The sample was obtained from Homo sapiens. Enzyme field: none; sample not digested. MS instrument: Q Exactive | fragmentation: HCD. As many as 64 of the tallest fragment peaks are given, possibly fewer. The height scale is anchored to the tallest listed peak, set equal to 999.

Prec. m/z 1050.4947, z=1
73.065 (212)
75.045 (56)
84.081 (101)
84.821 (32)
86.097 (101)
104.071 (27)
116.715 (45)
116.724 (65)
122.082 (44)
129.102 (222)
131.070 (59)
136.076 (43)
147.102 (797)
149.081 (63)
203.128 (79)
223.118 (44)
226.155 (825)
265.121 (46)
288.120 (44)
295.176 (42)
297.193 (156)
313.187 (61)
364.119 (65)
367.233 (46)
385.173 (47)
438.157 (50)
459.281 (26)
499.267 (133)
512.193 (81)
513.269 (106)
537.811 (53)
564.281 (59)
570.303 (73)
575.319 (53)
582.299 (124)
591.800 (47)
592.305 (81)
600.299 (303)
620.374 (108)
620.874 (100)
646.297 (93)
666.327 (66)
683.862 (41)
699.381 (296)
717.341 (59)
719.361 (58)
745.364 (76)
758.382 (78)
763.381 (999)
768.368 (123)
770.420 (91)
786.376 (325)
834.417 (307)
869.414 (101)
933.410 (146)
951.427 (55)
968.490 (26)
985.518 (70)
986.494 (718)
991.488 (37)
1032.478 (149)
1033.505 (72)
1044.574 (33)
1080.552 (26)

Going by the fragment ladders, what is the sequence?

The precursor appears at m/z 1050.4947 with charge 1+; its neutral mass is 1049.487 Da.

From the C-terminus, the y series, with water plus one proton (19.018) as its origin:
y2 265.121: +246.103 = possibly M(+15.99) + V
y(n) 666.327: +401.206 = an unresolved gap
y(n) 763.381: +97.054 = P
y(n) 834.417: +71.036 = A
From the end of the y ladder to the whole peptide (MH+): 216.08 = possibly C + L/I, or D + T, or E + S

b ladder, read from the N-terminal end, beginning with a proton (1.007):
b(n) 288.120: +287.113 = possibly T + W
b(n) 385.173: +97.053 = P
b(n) 513.269: +128.096 = K
b(n) 600.299: +87.030 = S
b(n) 786.376: +186.077 = W
b(n) 933.410: +147.034 = M(+15.99)
MH+ - H2O - last b ion: 99.07 = V

Together the steps give [216.08]APKSWM(+15.99)V, with each open stretch written as its mass.

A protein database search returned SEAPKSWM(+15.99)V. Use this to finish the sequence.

216.08 Da is SE, whose residues add up to 216.075.
Calculated mass 1049.485 Da; observed 1049.487 Da.

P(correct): 0.99
Fragment annotation:
* 84.081 = Imm-K-NH3
* 265.121 = y2+
* 288.120 = b3+
* 295.176 = PKS-H2O internal
* 297.193 = APK internal
* 313.187 = PKS internal
* 385.173 = b4+
* 499.267 = PKSW internal
* 513.269 = b5+
* 600.299 = b6+
* 646.297 = PKSWM(+15.99) internal
* 666.327 = y5+
* 699.381 = y6-CH4SO+
* 745.364 = y6-H2O+
* 758.382 = a7+
* 763.381 = y6+
* 768.368 = b7-H2O+
* 770.420 = y7-CH4SO+
* 786.376 = b7+
* 834.417 = y7+
* 869.414 = b8-CH4SO+
* 933.410 = b8+
* 986.494 = p-CH4SO+
* 1032.478 = p-H2O+